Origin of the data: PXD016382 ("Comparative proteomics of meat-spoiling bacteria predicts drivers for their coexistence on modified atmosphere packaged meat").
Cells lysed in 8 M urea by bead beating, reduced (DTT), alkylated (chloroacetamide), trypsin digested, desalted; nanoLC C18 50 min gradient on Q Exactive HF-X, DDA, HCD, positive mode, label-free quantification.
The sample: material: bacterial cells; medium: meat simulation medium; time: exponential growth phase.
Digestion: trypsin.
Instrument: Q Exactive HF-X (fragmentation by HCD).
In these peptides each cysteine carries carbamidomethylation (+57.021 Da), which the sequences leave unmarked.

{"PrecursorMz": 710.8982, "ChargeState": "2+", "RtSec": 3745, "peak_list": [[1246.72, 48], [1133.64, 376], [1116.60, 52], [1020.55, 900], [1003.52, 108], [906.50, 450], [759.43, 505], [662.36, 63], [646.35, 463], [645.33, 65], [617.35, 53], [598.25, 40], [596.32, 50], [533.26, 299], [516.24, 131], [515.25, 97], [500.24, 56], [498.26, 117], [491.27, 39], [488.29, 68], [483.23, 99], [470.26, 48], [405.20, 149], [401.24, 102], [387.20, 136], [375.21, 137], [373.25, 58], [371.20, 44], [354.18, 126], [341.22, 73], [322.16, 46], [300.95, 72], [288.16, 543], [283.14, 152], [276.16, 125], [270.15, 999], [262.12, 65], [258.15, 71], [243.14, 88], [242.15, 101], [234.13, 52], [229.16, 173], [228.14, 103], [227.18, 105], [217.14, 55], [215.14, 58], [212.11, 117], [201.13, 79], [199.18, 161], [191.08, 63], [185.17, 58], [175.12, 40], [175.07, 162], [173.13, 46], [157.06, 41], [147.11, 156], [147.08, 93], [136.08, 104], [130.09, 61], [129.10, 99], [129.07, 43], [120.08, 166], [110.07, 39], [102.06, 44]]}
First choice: SSLLNFLLQEEK
ID confidence: 0.99
Competing matches: none in contention
Calculated mass: 1419.7609 Da
Matched intensity: 83%
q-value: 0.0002
Protein: tRNA modification GTPase MnmE (mnmE, A0AAW9K8V3)
Protein positions: 238-249
Neutral mass: 1419.782 Da
Labelled peaks:
* 147.11 = y1
* 276.16 = y2
* 405.20 = y3
* 533.26 = y4
* 646.35 = y5
* 759.43 = y6
* 906.50 = y7
* 1020.55 = y8
* 1133.64 = y9
* 1246.72 = y10
* 175.07 = b2
* 288.16 = b3
* 401.24 = b4
* 662.36 = b6
* 129.10 = y1-H2O
* 130.09 = y1-NH3
* 258.15 = y2-H2O
* 387.20 = y3-H2O
* 515.25 = y4-H2O
* 516.24 = y4-NH3
* 1003.52 = y8-NH3
* 1116.60 = y9-NH3
* 157.06 = b2-H2O
* 270.15 = b3-H2O
* 498.26 = b5-NH3
* 645.33 = b6-NH3
* 147.08 = a2
* 373.25 = a4
* 173.13 = int(SL-CO)
* 199.18 = int(LL-CO)
* 201.13 = int(SL)
* 227.18 = int(LL)
* 228.14 = int(LN)
* 234.13 = int(NF-CO)
* 242.15 = int(LQ)
* 262.12 = int(NF)
* 341.22 = int(LLN)
* 371.20 = int(LQE)
* 375.21 = int(LNF)
* 488.29 = int(LLNF)
* 500.24 = int(LQEE)
* 102.06 = imm E
* 120.08 = imm F